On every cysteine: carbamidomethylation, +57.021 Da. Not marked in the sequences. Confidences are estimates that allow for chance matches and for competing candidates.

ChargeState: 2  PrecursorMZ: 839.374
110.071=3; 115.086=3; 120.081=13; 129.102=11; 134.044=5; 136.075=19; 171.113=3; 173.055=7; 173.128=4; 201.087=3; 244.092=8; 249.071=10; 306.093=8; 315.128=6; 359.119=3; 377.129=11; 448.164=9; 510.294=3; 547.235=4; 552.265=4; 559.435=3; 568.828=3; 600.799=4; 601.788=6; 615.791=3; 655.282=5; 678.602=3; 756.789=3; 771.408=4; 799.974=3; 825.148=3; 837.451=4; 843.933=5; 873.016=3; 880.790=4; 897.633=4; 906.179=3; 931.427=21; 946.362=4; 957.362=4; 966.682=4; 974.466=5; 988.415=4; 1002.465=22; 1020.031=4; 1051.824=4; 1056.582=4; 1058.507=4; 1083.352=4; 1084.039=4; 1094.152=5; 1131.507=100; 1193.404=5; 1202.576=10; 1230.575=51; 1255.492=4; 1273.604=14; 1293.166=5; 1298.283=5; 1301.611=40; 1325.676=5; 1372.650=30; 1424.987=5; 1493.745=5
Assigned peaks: y1 +D at 134.04; y2 +D at 249.07; y3 +G at 306.09; y4 +A at 377.13; y5 +A at 448.16; y6 +V at 547.24; b2 +GD at 173.06; b5 +YYR at 655.28; b7 +YL at 931.43; b8 +A at 1002.47; b9 +E at 1131.51; b10 +V at 1230.58; b10++ at 615.79; b11 +A at 1301.61; b12 +A at 1372.65; y4-H2O at 359.12; a8 at 974.47; a10 at 1202.58; int. VA at 171.11; int. AE at 201.09; int. AGD at 244.09; int. AAGD at 315.13; immonium Y at 136.08
What it could be: {"GDYYRYLAEVAAGDD": 0.99}
Modified residues: none | Calculated mass: 1676.7318 Da | Bond coverage: 10 of 14 | Protein: 14-3-3 protein zeta/delta (YWHAZ, P63104) | Precursor neutral mass: 1676.733 Da | Stretches of unproven order: G1-D2, Y3-R5, Y6-L7

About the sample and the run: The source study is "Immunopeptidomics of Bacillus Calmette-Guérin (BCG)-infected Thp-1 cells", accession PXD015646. Conditions of this sample: organism: Homo sapiens infected with Mycobacterium bovis BCG; strain: THP-1; material: macrophage-like cells (PMA-differentiated); treatment: infection with BCG-GFP; extract: HLA class I-bound peptides (W6/32 immunoprecipitation); fraction: pooled odd HPLC fractions. Measurement was carried out with no protease digestion. Instrument = Orbitrap Fusion Lumos.